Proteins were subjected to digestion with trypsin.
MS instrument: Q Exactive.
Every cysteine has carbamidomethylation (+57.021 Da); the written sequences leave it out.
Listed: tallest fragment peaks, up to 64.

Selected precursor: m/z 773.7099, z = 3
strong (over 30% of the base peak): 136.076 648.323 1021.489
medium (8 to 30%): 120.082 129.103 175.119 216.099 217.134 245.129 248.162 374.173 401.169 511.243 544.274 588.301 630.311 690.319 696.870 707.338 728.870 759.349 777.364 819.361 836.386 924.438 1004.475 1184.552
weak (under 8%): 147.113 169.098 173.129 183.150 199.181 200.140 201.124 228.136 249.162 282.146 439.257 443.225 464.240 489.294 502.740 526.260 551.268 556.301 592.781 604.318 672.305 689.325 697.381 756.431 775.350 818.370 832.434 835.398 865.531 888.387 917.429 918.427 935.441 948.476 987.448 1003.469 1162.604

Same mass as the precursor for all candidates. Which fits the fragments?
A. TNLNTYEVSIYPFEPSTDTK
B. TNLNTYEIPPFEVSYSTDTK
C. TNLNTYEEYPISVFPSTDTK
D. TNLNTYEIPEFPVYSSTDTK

Selected: A, TNLNTYEVSIYPFEPSTDTK. b and y ions matched: 17 for A, 9 for B, 10 for C and 9 for D.

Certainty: 99%
Peak annotations:
147.113	y1
248.162	y2
464.240	y4
551.268	y5
648.323	y6
777.364	y7
924.438	y8
1021.489	y9
511.243	y9 2+
1184.552	y10
592.781	y10 2+
216.099	b2
443.225	b4
544.274	b5
707.338	b6
836.386	b7
935.441	b8
129.103	y1-H2O
630.311	y6-H2O
759.349	y7-H2O
1003.469	y9-H2O
502.740	y9-NH3 2+
987.448	y17-NH3 2+
526.260	b5-H2O
689.325	b6-H2O
690.319	b6-NH3
818.370	b7-H2O
819.361	b7-NH3
917.429	b8-H2O
918.427	b8-NH3
1004.475	b9-H2O
173.129	int. SI-CO
200.140	int. NL-CO
201.124	int. SI
217.134	int. PF-CO
228.136	int. NL
245.129	int. PF
374.173	int. PFE
401.169	int. PSTD
120.082	F immonium
136.076	Y immonium